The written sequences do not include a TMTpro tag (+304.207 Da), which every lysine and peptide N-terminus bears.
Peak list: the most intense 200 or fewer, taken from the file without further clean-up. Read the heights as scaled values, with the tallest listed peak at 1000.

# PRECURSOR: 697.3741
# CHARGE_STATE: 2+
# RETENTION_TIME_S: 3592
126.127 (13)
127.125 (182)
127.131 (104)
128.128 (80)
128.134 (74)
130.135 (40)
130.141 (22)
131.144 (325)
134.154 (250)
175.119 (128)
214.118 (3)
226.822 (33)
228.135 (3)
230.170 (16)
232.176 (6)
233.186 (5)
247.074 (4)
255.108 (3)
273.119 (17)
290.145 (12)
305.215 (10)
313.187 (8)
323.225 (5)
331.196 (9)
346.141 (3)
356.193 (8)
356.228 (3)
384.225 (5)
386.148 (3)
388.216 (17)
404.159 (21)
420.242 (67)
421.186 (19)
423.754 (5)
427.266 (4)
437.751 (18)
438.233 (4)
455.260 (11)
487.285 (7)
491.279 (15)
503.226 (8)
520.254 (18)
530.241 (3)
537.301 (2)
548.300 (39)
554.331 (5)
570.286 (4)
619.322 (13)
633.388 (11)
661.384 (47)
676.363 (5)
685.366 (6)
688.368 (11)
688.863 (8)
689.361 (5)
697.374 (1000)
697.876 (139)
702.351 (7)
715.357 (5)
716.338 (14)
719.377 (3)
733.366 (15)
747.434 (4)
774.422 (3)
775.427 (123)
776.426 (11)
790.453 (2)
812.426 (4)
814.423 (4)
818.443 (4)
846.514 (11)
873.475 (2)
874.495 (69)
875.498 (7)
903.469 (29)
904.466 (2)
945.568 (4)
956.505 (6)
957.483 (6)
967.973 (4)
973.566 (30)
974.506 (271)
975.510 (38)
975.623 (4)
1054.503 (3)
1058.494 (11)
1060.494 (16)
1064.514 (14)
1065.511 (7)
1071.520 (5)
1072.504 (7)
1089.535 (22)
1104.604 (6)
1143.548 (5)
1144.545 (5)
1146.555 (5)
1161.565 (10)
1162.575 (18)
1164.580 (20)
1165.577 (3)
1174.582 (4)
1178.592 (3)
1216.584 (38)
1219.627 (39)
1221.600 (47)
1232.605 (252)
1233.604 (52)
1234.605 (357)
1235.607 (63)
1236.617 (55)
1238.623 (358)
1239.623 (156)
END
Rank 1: DAGLNVVMDR 99%
PTMs: only the fixed ones
Theoretical neutral mass: 1392.7356 Da
Explained intensity: 66%
Cleavages seen: 9 of 9
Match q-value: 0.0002
Neutral mass: 1392.734 Da
Interpreted peaks: [(126.13, "reporter"), (127.13, "reporter"), (127.13, "reporter"), (128.13, "reporter"), (128.13, "reporter"), (130.14, "reporter"), (130.14, "reporter"), (131.14, "reporter"), (134.15, "reporter"), (175.12, "y(1)"), (214.12, "internal-NV"), (228.14, "internal-LN"), (247.07, "internal-MD"), (273.12, "y(2)-NH3"), (290.15, "y(2)"), (305.22, "whole tag"), (313.19, "internal-NVV"), (346.14, "internal-VMD"), (356.19, "internal-AGLN"), (384.23, "internal-GLNV"), (404.16, "y(3)-NH3"), (420.24, "b(1)"), (421.19, "y(3)"), (491.28, "b(2)"), (503.23, "y(4)-NH3"), (520.25, "y(4)"), (548.30, "b(3)"), (619.32, "y(5)"), (633.39, "a(4)"), (661.38, "b(4)"), (688.37, "precursor-H2O(2+)"), (697.37, "precursor(2+)"), (697.88, "precursor(2+) 13C"), (715.36, "y(6)-H2O"), (716.34, "y(6)-NH3"), (733.37, "y(6)"), (747.43, "a(5)"), (775.43, "b(5)"), (776.43, "b(5) 13C"), (874.50, "b(6)"), (875.50, "b(6) 13C"), (903.47, "y(8)"), (904.47, "y(8) 13C"), (945.57, "a(7)"), (956.51, "y(9)-H2O"), (957.48, "y(9)-NH3"), (973.57, "b(7)"), (974.51, "y(9)"), (975.51, "y(9) 13C"), (1104.60, "b(8)"), (1219.63, "b(9)")]

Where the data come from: Proteolytic enzyme: trypsin. For these measurements the instrument was Orbitrap Fusion Lumos.